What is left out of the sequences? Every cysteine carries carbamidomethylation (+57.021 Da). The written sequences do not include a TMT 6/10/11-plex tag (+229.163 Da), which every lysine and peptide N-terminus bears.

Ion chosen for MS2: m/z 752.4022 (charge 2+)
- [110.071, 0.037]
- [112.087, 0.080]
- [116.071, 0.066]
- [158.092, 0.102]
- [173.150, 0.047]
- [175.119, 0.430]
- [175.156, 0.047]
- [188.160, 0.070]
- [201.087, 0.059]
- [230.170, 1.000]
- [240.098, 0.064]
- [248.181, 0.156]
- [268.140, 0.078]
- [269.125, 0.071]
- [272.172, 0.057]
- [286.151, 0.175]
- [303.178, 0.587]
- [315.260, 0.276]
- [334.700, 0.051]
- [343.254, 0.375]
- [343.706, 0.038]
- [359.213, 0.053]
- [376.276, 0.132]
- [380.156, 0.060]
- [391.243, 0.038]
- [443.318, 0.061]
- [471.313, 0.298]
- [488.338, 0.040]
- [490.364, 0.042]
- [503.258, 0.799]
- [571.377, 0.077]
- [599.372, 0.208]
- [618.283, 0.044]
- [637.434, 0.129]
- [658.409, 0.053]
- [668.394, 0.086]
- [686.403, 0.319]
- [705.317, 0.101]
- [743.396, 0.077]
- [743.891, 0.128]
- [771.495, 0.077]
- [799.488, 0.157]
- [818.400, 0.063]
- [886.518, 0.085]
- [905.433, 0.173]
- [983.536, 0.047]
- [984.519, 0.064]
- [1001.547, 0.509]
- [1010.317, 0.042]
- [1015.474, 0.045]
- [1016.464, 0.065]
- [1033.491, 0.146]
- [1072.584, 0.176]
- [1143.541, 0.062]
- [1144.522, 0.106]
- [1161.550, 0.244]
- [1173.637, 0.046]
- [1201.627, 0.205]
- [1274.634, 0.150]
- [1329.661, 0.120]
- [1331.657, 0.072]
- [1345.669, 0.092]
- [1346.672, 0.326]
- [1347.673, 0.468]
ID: LQQSISDAEQR
Chance of being right: 99%
Also possible: none
PTMs: only the fixed ones; Monoisotopic mass: 1502.7892 Da; Mass error: +0.4 ppm; Share of listed intensity explained: 75%; Backbone bonds with an ion: 10 of 10; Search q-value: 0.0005; Source protein: Keratin, type II cytoskeletal 1 (KRT1, P04264); Protein's organism: Homo sapiens; Observed mass: 1502.790 Da; Termini: one end was not made by the enzyme; Residues whose order the peaks leave open: none
Labelled peaks: 175.12 y1 +R, 303.18 y2 +Q, 503.26 y4 +AE, 618.28 y5 +D, 705.32 y6 +S, 818.40 y7 +I, 905.43 y8 +S, 1033.49 y9 +Q, 1161.55 y10 +Q, 343.25 b1 +L, 471.31 b2 +Q, 599.37 b3 +Q, 686.40 b4 +S, 799.49 b5 +I, 886.52 b6 +S, 1001.55 b7 +D, 1072.58 b8 +A, 1201.63 b9 +E, 158.09 y1-NH3, 286.15 y2-NH3, 1015.47 y9-H2O, 1016.46 y9-NH3, 1143.54 y10-H2O, 1144.52 y10-NH3, 668.39 b4-H2O, 983.54 b7-H2O, 984.52 b7-NH3, 315.26 a1, 443.32 a2, 571.38 a3, 658.41 a4, 771.50 a5, 1173.64 a9, 743.40 precursor-H2O^2, 743.89 precursor-NH3^2, 201.09 internal-AE, 112.09 imm R-NH3, 230.17 cleaved tag

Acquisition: Biological source: Homo sapiens. Experimental condition: strain: HEK293; material: cell lysate; treatment: anti-myc co-immunoprecipitation (PMP22 bait); extract: anti-myc immunoprecipitate; method: TMT 6-plex, MudPIT LC-MS/MS. Proteins were proteolysed with trypsin. Precursors were fragmented using HCD.